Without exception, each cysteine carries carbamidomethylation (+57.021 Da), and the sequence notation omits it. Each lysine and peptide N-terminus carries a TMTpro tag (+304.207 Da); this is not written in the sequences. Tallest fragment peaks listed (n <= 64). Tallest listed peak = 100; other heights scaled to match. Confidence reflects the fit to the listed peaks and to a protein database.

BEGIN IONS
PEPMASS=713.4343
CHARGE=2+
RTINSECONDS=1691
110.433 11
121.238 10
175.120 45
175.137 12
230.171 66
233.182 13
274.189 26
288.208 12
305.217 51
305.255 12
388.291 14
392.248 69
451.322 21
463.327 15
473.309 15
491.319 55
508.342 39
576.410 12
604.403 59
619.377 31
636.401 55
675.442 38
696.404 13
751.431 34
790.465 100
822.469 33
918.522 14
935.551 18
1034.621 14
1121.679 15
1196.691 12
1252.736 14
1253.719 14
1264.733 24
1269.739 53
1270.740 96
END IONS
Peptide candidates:
1. SVLADQGK, probability 0.99
Mass error: +3.9 ppm
Share of listed intensity explained: 59%
Protein: Bcl-2-associated transcription factor 1 (Bclaf1, Q8K019)
Position in protein: 412-419
Taxon: Mus musculus
Order not shown by the fragments: none
Explained peaks:
790.465 b_5
392.248 b_1
604.403 b_3
491.319 b_2
636.401 y_3
305.217 cleaved tag
508.342 y_2
675.442 b_4
751.431 y_4
822.469 y_5
619.377 y_3-17
451.322 y_1
935.551 y_6
473.309 b_2-18
463.327 a_2
918.522 b_6
1034.621 y_7
576.410 a_3

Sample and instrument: The biological material was derived from Mus musculus. The sample: material: medial prefrontal cortex. Proteolytic enzyme: trypsin. The mass spectrometer used for acquisition was Orbitrap Fusion Lumos.